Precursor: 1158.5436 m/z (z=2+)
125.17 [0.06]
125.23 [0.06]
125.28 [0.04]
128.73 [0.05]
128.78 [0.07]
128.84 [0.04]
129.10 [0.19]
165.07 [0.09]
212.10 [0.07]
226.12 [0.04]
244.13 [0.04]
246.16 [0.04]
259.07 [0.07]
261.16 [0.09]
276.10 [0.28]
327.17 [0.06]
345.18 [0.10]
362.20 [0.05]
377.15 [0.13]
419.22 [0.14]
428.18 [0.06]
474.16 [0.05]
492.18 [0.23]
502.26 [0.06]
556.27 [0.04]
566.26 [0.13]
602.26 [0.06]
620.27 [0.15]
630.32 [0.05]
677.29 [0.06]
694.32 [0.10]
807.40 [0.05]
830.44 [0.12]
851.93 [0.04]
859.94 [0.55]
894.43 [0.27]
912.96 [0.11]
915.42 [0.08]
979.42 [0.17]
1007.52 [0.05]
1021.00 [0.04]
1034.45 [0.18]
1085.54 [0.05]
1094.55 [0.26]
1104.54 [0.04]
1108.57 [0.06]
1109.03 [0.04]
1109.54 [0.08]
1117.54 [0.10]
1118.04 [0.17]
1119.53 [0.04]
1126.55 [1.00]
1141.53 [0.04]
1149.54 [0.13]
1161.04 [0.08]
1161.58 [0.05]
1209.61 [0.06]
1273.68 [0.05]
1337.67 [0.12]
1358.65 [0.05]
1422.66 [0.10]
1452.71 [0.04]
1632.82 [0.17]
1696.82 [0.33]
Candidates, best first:
#1 M[Oxidation]QTDKPFDQTTISLQM[Oxidation]GTNK | confident, 99%
Formula: C96H158N26O36S2; Calculated monoisotopic mass: 2315.0773 Da; Bonds covered: 16 of 19; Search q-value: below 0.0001; Protein: Calponin-3 (CNN3, Q15417); Protein positions: 193-212; Residues the ladder does not order: M1-Q2, P6-F7, N19-K20
Identified fragments:
125.17 [0.06] [none]
125.23 [0.06] [none]
125.28 [0.04] [none]
128.73 [0.05] [none]
128.78 [0.07] [none]
128.84 [0.04] [none]
129.10 [0.19] [y_1-H2O]
165.07 [0.09] [none]
212.10 [0.07] [b_2-CH4SO]
226.12 [0.04] [none]
244.13 [0.04] [y_2-NH3]
246.16 [0.04] [none]
259.07 [0.07] [b_2-NH3]
261.16 [0.09] [y_2]
276.10 [0.28] [b_2]
327.17 [0.06] [none]
345.18 [0.10] [y_3-NH3]
362.20 [0.05] [y_3]
377.15 [0.13] [b_3]
419.22 [0.14] [y_4]
428.18 [0.06] [b_4-CH4SO]
474.16 [0.05] [b_4-H2O]
492.18 [0.23] [b_4]
502.26 [0.06] [y_5-CH4SO]
556.27 [0.04] [b_5-CH4SO]
566.26 [0.13] [y_5]
602.26 [0.06] [b_5-H2O]
620.27 [0.15] [b_5]
630.32 [0.05] [y_6-CH4SO]
677.29 [0.06] [y_6-NH3]
694.32 [0.10] [y_6]
807.40 [0.05] [y_7]
830.44 [0.12] [y_8-CH4SO]
851.93 [0.04] [none]
859.94 [0.55] [none]
894.43 [0.27] [y_8]
912.96 [0.11] [y_16++]
915.42 [0.08] [b_8-CH4SO]
979.42 [0.17] [b_8]
1007.52 [0.05] [y_9]
1021.00 [0.04] [y_18++]
1034.45 [0.18] [none]
1085.54 [0.05] [none]
1094.55 [0.26] [none]
1104.54 [0.04] [none]
1108.57 [0.06] [y_10]
1109.03 [0.04] [none]
1109.54 [0.08] [none]
1117.54 [0.10] [none]
1118.04 [0.17] [none]
1119.53 [0.04] [none]
1126.55 [1.00] [p-CH4SO++]
1141.53 [0.04] [none]
1149.54 [0.13] [p-H2O++]
1161.04 [0.08] [none]
1161.58 [0.05] [none]
1209.61 [0.06] [y_11]
1273.68 [0.05] [none]
1337.67 [0.12] [y_12]
1358.65 [0.05] [b_12-CH4SO]
1422.66 [0.10] [b_12]
1452.71 [0.04] [y_13]
1632.82 [0.17] [y_15-CH4SO]
1696.82 [0.33] [y_15]

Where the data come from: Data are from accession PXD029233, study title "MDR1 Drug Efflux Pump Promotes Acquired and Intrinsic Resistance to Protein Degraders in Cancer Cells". Taxonomy: Homo sapiens. Protease: trypsin. Spectra were acquired by HCD fragmentation.